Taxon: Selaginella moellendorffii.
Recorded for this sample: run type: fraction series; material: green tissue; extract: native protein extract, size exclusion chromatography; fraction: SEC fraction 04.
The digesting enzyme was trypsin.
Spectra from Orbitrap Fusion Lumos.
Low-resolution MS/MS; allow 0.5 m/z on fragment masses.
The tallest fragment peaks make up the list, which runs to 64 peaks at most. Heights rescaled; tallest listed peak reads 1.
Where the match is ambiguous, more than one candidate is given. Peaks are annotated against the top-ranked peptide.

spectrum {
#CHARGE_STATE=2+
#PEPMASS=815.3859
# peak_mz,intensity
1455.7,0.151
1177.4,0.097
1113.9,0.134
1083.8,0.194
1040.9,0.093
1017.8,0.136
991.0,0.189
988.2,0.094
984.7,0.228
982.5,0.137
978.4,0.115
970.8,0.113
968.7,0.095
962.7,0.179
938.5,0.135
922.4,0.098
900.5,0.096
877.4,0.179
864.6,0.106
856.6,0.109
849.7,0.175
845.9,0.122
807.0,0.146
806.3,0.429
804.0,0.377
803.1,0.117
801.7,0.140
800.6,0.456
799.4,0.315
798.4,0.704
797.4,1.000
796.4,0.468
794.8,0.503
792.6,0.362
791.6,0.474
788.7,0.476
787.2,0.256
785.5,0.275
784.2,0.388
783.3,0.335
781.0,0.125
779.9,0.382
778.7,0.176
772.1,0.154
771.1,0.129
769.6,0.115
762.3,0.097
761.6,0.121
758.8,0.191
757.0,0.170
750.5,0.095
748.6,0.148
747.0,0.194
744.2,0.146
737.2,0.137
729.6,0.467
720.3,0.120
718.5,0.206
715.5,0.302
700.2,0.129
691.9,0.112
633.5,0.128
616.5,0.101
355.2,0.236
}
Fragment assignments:
856.6  y7
984.7  y8 +Q
1083.8  y9 +V
715.5  y12++ +FQA
779.9  y13++ +E
1455.7  b13
806.3  p-H2O++
Assignment: AEFQAVQAQHETDR
Probability: 0.90
Molecular formula: C68H104N22O25; Calculated mass: 1628.7543 Da; Precursor mass error: +1.8 ppm; Explained intensity: 12%; Bonds covered: 6 of 13; Precursor neutral mass: 1628.757 Da; Residues the ladder does not order: F3-A5, A8-D13